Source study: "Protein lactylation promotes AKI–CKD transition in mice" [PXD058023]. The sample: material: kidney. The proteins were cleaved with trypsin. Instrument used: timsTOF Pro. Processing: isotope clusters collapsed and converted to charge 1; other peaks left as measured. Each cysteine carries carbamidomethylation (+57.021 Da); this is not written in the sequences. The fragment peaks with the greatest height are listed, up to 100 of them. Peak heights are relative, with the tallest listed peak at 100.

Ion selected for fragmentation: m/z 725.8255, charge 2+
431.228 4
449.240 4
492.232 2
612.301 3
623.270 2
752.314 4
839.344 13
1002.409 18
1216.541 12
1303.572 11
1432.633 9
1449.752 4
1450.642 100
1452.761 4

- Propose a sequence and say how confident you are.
  #1 FSK[hydroxyisobutyryl]YSEMSEEK (prob. 0.90)

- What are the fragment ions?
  [(492.232, "y4"), (623.270, "y5"), (752.314, "y6"), (839.344, "y7"), (1002.409, "y8"), (1216.541, "y9"), (1303.572, "y10"), (449.240, "b3"), (612.301, "b4"), (431.228, "b3-H2O"), (1450.642, "parent")]